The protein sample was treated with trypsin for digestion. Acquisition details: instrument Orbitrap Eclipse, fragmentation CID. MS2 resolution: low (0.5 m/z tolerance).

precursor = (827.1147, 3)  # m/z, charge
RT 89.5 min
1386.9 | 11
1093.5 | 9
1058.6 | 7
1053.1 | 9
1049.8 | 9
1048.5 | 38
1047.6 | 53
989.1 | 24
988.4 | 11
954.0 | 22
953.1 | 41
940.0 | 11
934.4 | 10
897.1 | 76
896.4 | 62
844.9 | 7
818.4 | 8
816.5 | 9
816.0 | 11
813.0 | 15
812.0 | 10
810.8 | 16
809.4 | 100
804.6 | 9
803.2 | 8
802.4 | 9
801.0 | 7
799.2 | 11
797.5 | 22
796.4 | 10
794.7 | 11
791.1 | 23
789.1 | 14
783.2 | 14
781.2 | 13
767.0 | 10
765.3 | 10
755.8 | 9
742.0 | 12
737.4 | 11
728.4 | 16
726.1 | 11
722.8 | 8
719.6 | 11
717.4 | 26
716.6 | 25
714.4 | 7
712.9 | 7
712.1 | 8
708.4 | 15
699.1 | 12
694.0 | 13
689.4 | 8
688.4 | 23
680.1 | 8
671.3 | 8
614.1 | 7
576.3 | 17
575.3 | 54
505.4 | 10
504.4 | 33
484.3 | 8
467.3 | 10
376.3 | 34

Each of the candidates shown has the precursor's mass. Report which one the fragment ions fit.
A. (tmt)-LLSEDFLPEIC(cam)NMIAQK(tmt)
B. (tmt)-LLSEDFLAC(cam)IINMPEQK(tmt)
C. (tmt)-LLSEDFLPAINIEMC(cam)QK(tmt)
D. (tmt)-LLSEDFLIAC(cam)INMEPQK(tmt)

A, namely (tmt)-LLSEDFLPEIC(cam)NMIAQK(tmt).

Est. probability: 0.99
Fragment matches:
y1	376.3
y2	504.4
y3	575.3
y4	688.4
y6²⁺	467.3
y7	1093.5
b6	934.4
b7	1047.6
b10	1386.9
b10²⁺	694.0
b13²⁺	896.4
b14²⁺	953.1
b15²⁺	988.4
y2 13C	505.4
y3 13C	576.3
y4 13C	689.4
b7 13C	1048.5